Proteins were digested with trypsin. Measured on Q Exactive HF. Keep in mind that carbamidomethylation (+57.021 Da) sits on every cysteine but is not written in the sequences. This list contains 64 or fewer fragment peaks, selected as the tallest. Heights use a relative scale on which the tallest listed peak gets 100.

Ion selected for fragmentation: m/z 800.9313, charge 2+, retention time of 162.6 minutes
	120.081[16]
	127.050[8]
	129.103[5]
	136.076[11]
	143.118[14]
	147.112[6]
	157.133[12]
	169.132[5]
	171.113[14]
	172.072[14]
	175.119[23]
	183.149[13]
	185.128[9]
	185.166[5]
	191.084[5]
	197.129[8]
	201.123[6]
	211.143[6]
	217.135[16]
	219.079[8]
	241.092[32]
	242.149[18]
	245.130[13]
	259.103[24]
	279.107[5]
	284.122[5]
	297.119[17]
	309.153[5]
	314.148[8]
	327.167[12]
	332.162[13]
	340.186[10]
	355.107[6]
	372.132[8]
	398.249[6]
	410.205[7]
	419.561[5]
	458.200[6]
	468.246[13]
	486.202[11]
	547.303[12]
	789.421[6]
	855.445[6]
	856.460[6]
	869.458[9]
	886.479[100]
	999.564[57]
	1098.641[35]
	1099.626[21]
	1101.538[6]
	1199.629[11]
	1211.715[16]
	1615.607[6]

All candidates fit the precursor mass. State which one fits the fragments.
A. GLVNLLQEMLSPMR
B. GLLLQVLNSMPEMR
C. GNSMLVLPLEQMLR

Candidate C, GNSMLVLPLEQMLR. Count the b and y ions that match: 2 for A, 2 for B and 9 for C.

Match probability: 0.99
What each peak is: 172.072 [b_2] | 175.119 [y_1] | 183.149 [LP-CO internal] | 191.084 [SM-CO internal] | 211.143 [LP internal] | 217.135 [ML-CO internal] | 219.079 [SM internal] | 241.092 [b_3-H2O] | 245.130 [ML internal] | 259.103 [b_3] | 332.162 [SML internal] | 340.186 [PLE internal] | 372.132 [b_4-H2O] | 468.246 [PLEQ internal] | 486.202 [b_5-NH3] | 547.303 [y_4] | 789.421 [y_6] | 869.458 [y_7-NH3] | 886.479 [y_7] | 999.564 [y_8] | 1098.641 [y_9] | 1211.715 [y_10]